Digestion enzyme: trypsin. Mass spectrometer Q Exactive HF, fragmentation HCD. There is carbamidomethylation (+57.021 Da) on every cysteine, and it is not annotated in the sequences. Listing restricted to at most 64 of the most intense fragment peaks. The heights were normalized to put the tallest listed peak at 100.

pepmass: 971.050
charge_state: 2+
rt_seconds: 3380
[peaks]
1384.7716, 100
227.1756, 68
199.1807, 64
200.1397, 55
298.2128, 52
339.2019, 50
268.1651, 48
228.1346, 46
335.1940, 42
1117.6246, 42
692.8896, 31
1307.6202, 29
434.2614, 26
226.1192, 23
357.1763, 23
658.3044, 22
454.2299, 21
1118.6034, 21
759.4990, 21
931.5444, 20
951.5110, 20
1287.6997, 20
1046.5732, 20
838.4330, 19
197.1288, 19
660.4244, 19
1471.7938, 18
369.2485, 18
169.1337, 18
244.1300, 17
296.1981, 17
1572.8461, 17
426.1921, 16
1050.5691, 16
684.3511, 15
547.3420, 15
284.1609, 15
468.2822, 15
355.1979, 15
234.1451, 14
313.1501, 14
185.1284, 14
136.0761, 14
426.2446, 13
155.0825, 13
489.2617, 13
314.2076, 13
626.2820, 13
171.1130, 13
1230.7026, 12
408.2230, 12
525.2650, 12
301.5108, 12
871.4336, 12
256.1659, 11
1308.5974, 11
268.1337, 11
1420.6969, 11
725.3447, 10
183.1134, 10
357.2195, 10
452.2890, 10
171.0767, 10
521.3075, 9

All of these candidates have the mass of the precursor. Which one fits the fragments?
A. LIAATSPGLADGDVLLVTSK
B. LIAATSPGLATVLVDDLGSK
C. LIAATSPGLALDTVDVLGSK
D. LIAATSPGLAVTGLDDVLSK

Option A, LIAATSPGLADGDVLLVTSK.

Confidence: firm
Identified fragments: 155.0825: internal-PG, 171.1130: internal-GL, 185.1284: internal-IA, 199.1807: a2, 226.1192: internal-AAT-H2O, 227.1756: b2, 234.1451: y2, 244.1300: internal-AAT, 256.1659: internal-IAA, 268.1651: internal-PGL, 296.1981: internal-LVT-H2O, 298.2128: b3, 314.2076: internal-LVT, 335.1940: y3, 339.2019: internal-PGLA, 355.1979: internal-SPGL, 357.1763: internal-ATSP, 369.2485: b4, 434.2614: y4, 452.2890: b5-H2O, 454.2299: internal-PGLAD, 547.3420: y5, 660.4244: y6, 692.8896: y14²⁺, 759.4990: y7, 931.5444: y9, 1046.5732: y10, 1117.6246: y11, 1230.7026: y12, 1287.6997: y13, 1384.7716: y14, 1471.7938: y15, 1572.8461: y16